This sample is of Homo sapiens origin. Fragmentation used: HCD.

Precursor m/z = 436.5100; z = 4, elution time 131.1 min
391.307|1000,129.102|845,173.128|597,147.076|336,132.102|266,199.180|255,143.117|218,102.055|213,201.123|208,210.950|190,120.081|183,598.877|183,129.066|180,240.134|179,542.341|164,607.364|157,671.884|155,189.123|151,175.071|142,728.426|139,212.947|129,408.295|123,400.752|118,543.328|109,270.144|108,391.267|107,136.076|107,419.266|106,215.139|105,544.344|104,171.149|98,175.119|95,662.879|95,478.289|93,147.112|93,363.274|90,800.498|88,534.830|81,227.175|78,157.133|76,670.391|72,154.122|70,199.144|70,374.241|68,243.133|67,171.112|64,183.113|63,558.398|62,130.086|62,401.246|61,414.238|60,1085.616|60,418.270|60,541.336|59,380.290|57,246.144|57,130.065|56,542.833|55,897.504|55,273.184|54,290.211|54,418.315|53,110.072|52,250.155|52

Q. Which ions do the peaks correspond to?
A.
  102.06 Imm-E
  132.10 y1
  147.08 a2
  171.11 y2-H2O
  175.07 b2
  189.12 y2
  246.14 y3
  270.14 b3-H2O
  400.75 y9++
  544.34 y6
  607.36 y13++
  662.88 y14-H2O++
  671.88 y14++
  728.43 y15++
  800.50 y9

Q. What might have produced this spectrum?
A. SSLLEKGLDGAKKAVGGL
Probability: 0.90

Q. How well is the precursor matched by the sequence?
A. Computed m/z 436.5057, giving +9.8 ppm error.

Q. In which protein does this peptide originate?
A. Dermcidin (DCD, P81605), residues 63 to 80.